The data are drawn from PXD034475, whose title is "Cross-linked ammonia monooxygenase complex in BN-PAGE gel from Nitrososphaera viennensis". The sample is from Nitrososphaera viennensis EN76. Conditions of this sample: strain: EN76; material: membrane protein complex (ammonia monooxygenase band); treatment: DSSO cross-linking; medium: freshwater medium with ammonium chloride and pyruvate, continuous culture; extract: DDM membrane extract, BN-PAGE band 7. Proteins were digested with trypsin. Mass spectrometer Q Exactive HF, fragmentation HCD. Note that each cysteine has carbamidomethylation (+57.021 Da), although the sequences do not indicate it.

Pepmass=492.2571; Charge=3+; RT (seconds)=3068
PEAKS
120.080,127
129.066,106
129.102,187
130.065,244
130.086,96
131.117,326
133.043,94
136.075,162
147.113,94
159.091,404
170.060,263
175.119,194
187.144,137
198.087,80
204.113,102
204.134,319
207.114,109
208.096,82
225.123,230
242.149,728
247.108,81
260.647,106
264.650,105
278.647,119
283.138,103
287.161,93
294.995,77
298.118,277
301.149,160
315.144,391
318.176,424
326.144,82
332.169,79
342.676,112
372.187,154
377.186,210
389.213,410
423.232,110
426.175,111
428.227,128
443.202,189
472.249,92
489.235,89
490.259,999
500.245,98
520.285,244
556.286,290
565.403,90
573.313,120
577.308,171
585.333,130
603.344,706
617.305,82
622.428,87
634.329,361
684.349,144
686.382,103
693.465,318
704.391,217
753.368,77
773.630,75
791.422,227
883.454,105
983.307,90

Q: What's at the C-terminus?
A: Lysine, i.e. K.

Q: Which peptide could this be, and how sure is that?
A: LQWQQSTLTANGK, almost certain, 99%

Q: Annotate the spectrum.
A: 490.259 (y_5+); 242.149 (b_2+); 603.344 (y_6+); 318.176 (y_3+); 389.213 (y_4+); 159.091 (immonium W); 315.144 (int QW); 204.134 (y_2+); 556.286 (b_4+); 225.123 (b_2-NH3+); 791.422 (y_8+); 704.391 (y_7+); 443.202 (int QWQ); 129.102 (y_1-H2O+); 301.149 (y_3-NH3+); 372.187 (y_4-NH3+); 684.349 (b_5+); 585.333 (y_6-H2O+); 428.227 (b_3+); 686.382 (y_7-H2O+); 130.086 (y_1-NH3+); 147.113 (y_1+); 472.249 (y_5-H2O+); 753.368 (b_6-H2O+)